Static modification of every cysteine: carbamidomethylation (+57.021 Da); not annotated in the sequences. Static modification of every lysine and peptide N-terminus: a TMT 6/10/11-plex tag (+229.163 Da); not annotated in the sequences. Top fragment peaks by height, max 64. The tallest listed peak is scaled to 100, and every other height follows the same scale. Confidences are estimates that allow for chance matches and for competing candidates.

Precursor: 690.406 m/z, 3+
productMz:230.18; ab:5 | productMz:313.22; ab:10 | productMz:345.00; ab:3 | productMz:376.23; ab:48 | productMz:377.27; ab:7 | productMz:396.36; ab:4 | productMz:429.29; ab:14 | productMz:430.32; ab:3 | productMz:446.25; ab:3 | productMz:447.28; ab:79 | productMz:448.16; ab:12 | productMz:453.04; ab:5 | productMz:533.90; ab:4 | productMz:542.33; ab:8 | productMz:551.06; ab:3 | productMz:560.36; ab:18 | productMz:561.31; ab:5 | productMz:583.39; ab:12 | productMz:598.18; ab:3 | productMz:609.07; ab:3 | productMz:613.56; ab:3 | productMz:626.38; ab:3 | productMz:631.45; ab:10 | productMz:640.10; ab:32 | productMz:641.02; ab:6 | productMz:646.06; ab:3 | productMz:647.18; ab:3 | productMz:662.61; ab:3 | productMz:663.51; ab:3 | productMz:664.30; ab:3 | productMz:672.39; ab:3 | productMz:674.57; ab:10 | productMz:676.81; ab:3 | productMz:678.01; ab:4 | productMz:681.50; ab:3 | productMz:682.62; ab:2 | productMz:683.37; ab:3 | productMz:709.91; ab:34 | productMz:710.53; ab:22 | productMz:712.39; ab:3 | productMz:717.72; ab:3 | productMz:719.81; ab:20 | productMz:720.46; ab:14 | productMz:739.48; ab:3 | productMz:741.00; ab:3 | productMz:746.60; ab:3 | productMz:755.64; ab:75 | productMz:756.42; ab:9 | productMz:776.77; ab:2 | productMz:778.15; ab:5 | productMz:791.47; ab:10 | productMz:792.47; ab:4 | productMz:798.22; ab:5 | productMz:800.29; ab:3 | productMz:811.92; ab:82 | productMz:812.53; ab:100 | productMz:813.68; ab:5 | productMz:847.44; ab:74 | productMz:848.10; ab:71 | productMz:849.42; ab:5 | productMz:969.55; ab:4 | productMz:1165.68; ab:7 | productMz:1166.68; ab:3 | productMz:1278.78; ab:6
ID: SPVLLDDPVLCAIAK
ID confidence: 99%
Other contenders: none
PTMs: only the fixed ones
Elemental formula: C88[13C]8H163N19[15N]2O26S
Theoretical neutral mass: 2068.2008 Da
Explained intensity: 59%
Cleavages seen: 10 of 14
Taxon: Rattus norvegicus
Order not shown by the fragments: S1-L4
Fragment annotation: 376.23 is y1, 447.28 is y2, 560.36 is y3, 631.45 is y4, 791.47 is y5, 551.06 is y8++, 626.38 is b4, 739.48 is b5, 969.55 is b7, 533.90 is b8++, 1165.68 is b9, 583.39 is b9++, 1278.78 is b10, 640.10 is b10++, 719.81 is b11++, 755.64 is b12++, 811.92 is b13++, 847.44 is b14++, 429.29 is y2-H2O, 542.33 is y3-H2O or y8-NH3++, 377.27 is y1 isotope, 448.16 is y2 isotope, 561.31 is y3 isotope, 792.47 is y5 isotope, 1166.68 is b9 isotope

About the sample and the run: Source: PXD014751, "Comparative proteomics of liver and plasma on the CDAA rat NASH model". Sample organism: Rattus norvegicus. Protease used: trypsin. Note that the data were acquired on Orbitrap Fusion Lumos with CID fragmentation. Fragment tolerance: 0.5 m/z.